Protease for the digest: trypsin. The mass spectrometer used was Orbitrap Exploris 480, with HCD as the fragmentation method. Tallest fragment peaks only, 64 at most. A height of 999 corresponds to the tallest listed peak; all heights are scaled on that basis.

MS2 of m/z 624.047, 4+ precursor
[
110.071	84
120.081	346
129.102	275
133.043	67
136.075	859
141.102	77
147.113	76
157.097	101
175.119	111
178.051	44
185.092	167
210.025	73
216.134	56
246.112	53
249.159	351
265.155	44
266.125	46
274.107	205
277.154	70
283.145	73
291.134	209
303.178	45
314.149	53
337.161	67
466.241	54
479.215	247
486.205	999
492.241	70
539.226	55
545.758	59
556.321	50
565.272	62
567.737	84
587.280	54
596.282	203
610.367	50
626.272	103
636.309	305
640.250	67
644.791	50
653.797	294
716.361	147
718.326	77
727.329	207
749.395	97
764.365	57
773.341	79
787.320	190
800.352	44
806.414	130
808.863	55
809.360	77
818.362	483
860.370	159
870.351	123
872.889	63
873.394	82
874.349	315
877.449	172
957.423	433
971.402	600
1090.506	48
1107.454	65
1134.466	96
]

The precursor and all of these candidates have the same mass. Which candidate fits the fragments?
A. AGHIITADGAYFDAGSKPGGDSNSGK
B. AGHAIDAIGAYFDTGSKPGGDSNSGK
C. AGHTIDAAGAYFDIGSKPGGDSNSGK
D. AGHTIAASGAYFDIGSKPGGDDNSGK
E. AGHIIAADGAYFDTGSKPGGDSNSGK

Answer: B, AGHAIDAIGAYFDTGSKPGGDSNSGK. The b and y ions that match come to 6 for A, 17 for B, 6 for C, 2 for D and 14 for E.

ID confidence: 99%
Explained peaks: 110.07: immonium H; 120.08: immonium F; 129.10: y1-H2O; 136.08: immonium Y; 147.11: y1; 266.13: b3; 337.16: b4; 492.24: y5; 545.76: y12²⁺; 565.27: b6; 587.28: y13-H2O²⁺; 596.28: y13²⁺; 636.31: b7; 644.79: y14-H2O²⁺; 653.80: y14²⁺; 718.33: y15-H2O²⁺; 727.33: y15²⁺; 749.40: b8; 800.35: y9-H2O; 806.41: b9; 808.86: y16²⁺; 809.36: y16²⁺ iso1; 818.36: y9; 872.89: y18²⁺; 873.39: y18²⁺ iso1; 877.45: b10; 1090.51: y12